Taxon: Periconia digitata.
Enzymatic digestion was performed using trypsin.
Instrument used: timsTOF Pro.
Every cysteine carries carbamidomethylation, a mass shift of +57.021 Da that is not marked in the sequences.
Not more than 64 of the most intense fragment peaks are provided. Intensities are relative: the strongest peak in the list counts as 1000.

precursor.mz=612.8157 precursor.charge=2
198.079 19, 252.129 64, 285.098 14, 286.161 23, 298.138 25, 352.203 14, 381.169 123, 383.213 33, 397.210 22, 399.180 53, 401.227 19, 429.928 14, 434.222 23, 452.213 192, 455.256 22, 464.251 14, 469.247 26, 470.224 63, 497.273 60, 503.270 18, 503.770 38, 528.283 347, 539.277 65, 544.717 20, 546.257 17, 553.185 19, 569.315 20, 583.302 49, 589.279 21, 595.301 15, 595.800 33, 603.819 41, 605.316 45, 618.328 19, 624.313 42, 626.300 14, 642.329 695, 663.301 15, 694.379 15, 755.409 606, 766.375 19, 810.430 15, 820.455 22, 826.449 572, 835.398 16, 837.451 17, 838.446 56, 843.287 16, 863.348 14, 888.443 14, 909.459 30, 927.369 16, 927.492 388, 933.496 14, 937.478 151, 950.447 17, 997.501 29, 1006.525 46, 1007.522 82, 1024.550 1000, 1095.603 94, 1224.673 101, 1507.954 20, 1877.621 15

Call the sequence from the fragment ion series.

In neutral form, the 2+ precursor at m/z 612.8157 has a mass of 1223.617 Da.

From a start of water plus a proton (19.018), the y ions read from the C-terminal end:
y ion 528.283: +509.265 = a gap, not read here
y ion 642.329: +114.046 = N
y ion 755.409: +113.080 = L/I
y ion 826.449: +71.040 = A
y ion 927.492: +101.043 = T
y ion 1024.550: +97.058 = P
y ion 1095.603: +71.053 = A
MH+ exceeds the last y ion by 129.02, corresponding to a gap, not read here

b ions: N-terminus first, starting mass one proton (1.007):
b ion 298.138: +297.131 = a gap, not read here
b ion 399.180: +101.042 = T
b ion 470.224: +71.044 = A
b ion 583.302: +113.078 = L/I

Reading, N- to C-terminus: (129.02 Da)APTALN(509.265 Da) (unresolved stretches are given as masses). L = Leu or Ile.

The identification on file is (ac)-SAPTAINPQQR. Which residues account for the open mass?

(ac)-S accounts for the 129.02 gap (calc. 129.043).
PQQR accounts for the 509.265 gap (calc. 509.271).
The whole peptide comes to 1223.626 Da, against 1223.617 measured.

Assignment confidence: very strong
Fragment assignments: y9 = 1024.550, y5 = 642.329, y6 = 755.409, y7 = 826.449, y8 = 927.492, y4 = 528.283, b5-H2O = 452.213, b4-H2O = 381.169, y10 = 1095.603, y9-NH3 = 1007.522, b5 = 470.224, b4 = 399.180, b6 = 583.302, y9-H2O = 1006.525, parent-H2O++ = 603.819, y9-H2O++ = 503.770, b3 = 298.138, y8++ = 464.251